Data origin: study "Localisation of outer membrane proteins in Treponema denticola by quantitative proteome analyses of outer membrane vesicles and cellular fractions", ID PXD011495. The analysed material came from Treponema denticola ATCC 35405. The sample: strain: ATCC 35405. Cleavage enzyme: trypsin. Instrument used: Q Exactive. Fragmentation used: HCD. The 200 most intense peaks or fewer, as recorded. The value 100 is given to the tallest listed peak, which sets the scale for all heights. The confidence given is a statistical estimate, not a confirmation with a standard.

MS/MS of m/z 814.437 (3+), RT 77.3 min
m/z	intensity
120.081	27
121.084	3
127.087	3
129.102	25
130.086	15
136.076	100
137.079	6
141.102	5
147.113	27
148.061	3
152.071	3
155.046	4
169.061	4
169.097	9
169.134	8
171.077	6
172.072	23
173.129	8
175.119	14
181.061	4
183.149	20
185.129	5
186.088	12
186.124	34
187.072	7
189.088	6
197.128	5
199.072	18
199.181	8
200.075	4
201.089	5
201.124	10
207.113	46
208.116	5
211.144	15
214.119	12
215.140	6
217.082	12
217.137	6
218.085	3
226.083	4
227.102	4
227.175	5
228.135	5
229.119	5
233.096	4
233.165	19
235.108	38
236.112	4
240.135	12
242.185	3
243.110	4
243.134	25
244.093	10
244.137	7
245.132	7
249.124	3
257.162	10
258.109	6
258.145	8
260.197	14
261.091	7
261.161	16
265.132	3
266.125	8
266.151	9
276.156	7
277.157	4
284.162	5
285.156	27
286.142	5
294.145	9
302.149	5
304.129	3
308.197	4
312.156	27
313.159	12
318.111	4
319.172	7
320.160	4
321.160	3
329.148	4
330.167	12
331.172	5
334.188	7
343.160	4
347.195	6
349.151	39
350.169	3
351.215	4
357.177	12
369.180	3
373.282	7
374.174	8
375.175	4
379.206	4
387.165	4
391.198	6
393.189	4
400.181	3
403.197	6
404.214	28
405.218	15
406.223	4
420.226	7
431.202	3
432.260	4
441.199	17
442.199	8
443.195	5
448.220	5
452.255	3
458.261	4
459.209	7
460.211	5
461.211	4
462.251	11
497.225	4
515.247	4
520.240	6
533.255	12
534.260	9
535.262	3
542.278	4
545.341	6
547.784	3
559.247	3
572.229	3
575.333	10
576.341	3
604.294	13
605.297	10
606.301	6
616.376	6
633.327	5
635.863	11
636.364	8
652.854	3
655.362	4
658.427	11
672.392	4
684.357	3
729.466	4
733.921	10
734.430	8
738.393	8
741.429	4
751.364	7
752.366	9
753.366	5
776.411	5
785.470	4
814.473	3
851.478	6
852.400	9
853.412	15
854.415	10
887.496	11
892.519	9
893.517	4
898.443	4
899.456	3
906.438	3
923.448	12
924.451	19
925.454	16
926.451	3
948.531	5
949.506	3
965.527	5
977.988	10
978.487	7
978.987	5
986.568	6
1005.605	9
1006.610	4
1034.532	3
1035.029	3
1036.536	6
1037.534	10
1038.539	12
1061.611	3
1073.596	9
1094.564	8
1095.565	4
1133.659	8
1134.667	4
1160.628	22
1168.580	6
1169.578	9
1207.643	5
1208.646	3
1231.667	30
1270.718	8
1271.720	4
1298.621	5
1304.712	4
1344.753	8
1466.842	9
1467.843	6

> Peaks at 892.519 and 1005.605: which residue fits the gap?
The gap is 113.086, which matches leucine or isoleucine (L/I), residue mass 113.084.

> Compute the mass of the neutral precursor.
The calculation (m/z − 1.00728) × 3 returns 2440.289 Da.

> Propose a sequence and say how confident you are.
{"YANVEGMPLPVHQIYINELIK": "99%"}

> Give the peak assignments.
147.113 is y1 | 260.197 is y2 | 373.282 is y3 | 892.519 is y7 | 1005.605 is y8 | 1133.659 is y9 | 1270.718 is y10 | 635.863 is y10++ | 1466.842 is y12 | 733.921 is y12++ | 235.108 is b2 | 349.151 is b3 | 448.220 is b4 | 129.102 is y1-H2O | 130.086 is y1-NH3 | 242.185 is y2-H2O | 559.247 is b5-H2O | 207.113 is a2 | 420.226 is a4 | 285.156 is internal ANV | 286.142 is internal VEG | 308.197 is internal PLP | 318.111 is internal EGM | 334.188 is internal PVH | 343.160 is internal NVE | 357.177 is internal INE | 379.206 is internal HQI | 391.198 is internal YIN | 400.181 is internal NVEG | 462.251 is internal PVHQ | 520.240 is internal YINE | 575.333 is internal PVHQI | 738.393 is internal PVHQIY | 136.076 is immonium Y | 137.079 is immonium Y M+1 | 208.116 is a2 M+1 | 236.112 is b2 M+1 | 576.341 is internal PVHQI M+1 | 636.364 is y10++ M+1 | 893.517 is y7 M+1 | 1006.610 is y8 M+1 | 1134.667 is y9 M+1 | 1271.720 is y10 M+1 | 1467.843 is y12 M+1
Probably mixed in: ESLEMLATFAEGAEK (2+), giving 217.082 is b2 | 276.156 is y2 | 330.167 is b3 | 347.195 is y3 | 404.214 is y4 | 459.209 is b4 | 533.255 is y5 | 604.294 is y6 | 751.364 is y7 | 923.448 is y9 | 1036.536 is y10